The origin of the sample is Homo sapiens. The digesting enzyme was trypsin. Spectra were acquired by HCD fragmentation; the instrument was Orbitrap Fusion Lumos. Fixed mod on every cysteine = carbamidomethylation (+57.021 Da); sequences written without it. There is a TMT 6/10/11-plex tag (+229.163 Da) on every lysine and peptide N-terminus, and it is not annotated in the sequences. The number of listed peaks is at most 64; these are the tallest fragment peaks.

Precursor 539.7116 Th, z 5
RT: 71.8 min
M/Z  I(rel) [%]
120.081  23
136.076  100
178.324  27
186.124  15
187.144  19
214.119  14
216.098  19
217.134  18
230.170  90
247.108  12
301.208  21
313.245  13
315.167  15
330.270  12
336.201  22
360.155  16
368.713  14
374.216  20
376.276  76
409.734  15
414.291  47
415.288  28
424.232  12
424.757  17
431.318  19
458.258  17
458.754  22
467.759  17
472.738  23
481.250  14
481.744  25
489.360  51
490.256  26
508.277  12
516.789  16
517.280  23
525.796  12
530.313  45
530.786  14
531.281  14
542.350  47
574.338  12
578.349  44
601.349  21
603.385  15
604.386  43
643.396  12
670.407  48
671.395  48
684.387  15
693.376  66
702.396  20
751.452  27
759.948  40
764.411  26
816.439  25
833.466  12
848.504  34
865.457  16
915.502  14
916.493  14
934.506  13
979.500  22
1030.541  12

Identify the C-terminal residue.
Lysine, i.e. K.

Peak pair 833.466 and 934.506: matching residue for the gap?
The spacing comes out at 101.040. That corresponds to threonine (T), residue mass 101.048.

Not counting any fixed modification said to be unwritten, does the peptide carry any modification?
Negative.

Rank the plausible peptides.
ALQQYTLEPSEKPFDLK, secure, 99%

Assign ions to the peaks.
136.076	Y immonium
230.170	tag ion
376.276	y1
489.360	y2
670.407	b4
671.395	internal-PSEK
414.291	b2
542.350	b3
604.386	y3
759.948	y9²⁺
848.504	y5
751.452	y4
816.439	b5-NH3
120.081	F immonium
301.208	b1
424.757	y5²⁺
360.155	internal-PFD
603.385	y6²⁺
915.502	b12-NH3²⁺
934.506	b6
833.466	b5
574.338	internal-SEK

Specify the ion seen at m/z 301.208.
The peak at m/z 301.208 belongs to b1, i.e. the first residue (A), charge 1+.

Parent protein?
Coatomer subunit gamma-1 (COPG1, Q9Y678), residues 561 to 577.